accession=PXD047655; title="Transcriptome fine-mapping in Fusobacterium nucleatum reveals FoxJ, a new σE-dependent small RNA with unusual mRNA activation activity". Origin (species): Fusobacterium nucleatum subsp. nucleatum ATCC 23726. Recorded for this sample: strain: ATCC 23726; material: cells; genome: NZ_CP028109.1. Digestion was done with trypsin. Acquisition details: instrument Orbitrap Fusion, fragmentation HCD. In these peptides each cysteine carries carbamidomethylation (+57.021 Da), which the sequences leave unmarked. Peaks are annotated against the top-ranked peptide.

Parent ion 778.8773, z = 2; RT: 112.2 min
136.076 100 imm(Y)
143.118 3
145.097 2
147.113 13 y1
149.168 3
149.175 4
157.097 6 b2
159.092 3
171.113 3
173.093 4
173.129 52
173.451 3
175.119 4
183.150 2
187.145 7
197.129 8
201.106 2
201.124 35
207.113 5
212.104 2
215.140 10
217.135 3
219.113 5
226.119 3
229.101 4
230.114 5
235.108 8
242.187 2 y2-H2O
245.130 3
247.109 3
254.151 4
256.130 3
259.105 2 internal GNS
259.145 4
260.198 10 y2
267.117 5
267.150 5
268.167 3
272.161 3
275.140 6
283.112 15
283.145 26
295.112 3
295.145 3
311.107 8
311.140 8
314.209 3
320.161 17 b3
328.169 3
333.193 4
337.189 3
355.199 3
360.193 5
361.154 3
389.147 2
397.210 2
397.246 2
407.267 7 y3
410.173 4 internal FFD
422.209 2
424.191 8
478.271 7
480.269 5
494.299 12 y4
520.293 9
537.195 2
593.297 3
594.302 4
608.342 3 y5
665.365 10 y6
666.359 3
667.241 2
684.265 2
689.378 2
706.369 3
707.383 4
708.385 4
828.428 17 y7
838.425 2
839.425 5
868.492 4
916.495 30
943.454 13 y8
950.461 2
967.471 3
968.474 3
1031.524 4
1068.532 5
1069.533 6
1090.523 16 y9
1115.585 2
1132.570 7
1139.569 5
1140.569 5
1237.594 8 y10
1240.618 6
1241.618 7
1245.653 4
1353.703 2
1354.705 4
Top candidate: GVYFFDYGNSFLK
Match confidence: high, 99%
Chemical formula: C77H101N15O20
Theoretical neutral mass: 1555.7347 Da
Error: +3.4 ppm
Bonds covered: 11 of 12
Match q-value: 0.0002
Protein's organism: Fusobacterium nucleatum
Residues the ladder does not order: G1-V2
Looks chimeric with: M(ox)YLTDPIADMLTR (2+, m/z 778.38): y1 175.119, b2 311.107, b3 424.191, y4 520.293, y8 916.495, y9 1031.524, y10 1132.570, y11 1245.653